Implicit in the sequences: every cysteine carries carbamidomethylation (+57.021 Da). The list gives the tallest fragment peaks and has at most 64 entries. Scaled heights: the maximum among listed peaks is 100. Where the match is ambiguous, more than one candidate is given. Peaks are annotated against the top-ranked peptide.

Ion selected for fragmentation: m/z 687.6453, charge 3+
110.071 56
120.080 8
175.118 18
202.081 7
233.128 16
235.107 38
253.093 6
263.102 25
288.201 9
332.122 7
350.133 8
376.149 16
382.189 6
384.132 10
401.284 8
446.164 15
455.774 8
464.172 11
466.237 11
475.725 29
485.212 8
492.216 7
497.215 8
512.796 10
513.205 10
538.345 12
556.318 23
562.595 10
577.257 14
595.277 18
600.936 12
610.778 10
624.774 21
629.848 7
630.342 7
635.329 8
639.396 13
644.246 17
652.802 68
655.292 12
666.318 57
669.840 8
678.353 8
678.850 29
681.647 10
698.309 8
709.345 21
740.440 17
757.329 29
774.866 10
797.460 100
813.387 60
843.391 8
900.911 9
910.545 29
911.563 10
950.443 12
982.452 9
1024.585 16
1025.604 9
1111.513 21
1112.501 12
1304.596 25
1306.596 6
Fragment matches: [(110.071, "H immonium"), (120.080, "F immonium"), (175.118, "y1"), (233.128, "a2"), (235.107, "internal YA"), (253.093, "internal DH"), (376.149, "b3"), (382.189, "internal HML"), (384.132, "internal DHM"), (466.237, "y4"), (475.725, "y8^2"), (485.212, "a4"), (492.216, "internal PGAEH"), (497.215, "internal DHML"), (513.205, "b4"), (562.595, "y15^3"), (595.277, "y5"), (600.936, "y16^3"), (624.774, "b11^2"), (644.246, "b5"), (652.802, "y12^2"), (655.292, "y17^3"), (666.318, "y6"), (681.647, "p-H2O^3"), (698.309, "b12^2"), (709.345, "y13^2"), (757.329, "b6"), (774.866, "y14^2"), (813.387, "y7"), (843.391, "y15^2"), (900.911, "y16^2"), (950.443, "y8"), (982.452, "b9"), (1304.596, "y12")]
Assignment: PYDHMLPGAEHFAEYAGR
Chance of being right: 99%
PTMs: none; Molecular formula: C93H129N25O27S; Calculated mass: 2059.9210 Da; Mass error: -3.4 ppm; Bonds covered: 13 of 17; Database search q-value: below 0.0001; Protein's organism: Homo sapiens; Peptide ends: one end was not made by the enzyme; Residues whose order the peaks leave open: P7-A9, Y15-G17

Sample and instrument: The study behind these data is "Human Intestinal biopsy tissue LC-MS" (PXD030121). The sample was obtained from Homo sapiens. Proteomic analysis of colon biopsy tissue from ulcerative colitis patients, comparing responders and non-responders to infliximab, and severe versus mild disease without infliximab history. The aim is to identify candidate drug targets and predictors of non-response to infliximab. Recorded for this sample: material: colon biopsy tissue; clinical group: severe ulcerative colitis; treatment: none (no infliximab history). Enzyme used for proteolysis: trypsin. Run on Orbitrap Exploris 480, fragmented with HCD.